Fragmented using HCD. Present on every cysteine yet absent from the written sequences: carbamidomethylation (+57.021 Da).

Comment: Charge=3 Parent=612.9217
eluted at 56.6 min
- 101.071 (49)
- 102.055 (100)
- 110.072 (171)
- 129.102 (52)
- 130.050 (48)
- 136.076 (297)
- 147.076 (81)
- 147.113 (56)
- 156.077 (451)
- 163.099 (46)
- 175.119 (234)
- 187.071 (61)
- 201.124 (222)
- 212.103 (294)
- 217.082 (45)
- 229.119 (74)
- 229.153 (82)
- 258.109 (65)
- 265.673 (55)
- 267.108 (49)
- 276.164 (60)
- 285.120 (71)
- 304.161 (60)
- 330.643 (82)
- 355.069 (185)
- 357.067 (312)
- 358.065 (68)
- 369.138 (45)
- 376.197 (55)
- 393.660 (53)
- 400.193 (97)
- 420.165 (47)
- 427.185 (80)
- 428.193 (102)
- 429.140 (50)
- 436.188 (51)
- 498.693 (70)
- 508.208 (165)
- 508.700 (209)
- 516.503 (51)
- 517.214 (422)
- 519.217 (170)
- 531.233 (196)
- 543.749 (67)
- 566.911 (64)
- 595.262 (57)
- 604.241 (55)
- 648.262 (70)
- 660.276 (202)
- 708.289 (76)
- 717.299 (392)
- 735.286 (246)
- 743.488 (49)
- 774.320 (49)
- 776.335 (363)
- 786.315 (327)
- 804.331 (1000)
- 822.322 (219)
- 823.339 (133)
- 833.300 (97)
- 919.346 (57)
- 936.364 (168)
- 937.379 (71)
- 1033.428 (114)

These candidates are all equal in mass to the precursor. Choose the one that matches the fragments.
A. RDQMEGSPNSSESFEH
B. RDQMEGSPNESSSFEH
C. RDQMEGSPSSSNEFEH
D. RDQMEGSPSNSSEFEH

The answer is A.

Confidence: almost certain, 99%
Interpreted peaks: 101.071 immonium Q, 102.055 immonium E, 110.072 immonium H, 156.077 y1, 187.071 int EG, 212.103 int PN, 217.082 int SE, 267.108 y2-18, 285.120 y2, 330.643 b5^2+, 393.660 b7-18^2+, 400.193 b3, 508.208 b9^2+, 508.700 y9-17^2+, 517.214 y9^2+, 519.217 y4, 531.233 b4, 648.262 y5, 660.276 b5, 717.299 b6, 735.286 y6, 774.320 y14-18^2+, 776.335 a7, 786.315 b7-18, 804.331 b7, 822.322 y7, 919.346 y8-17, 936.364 y8, 1033.428 y9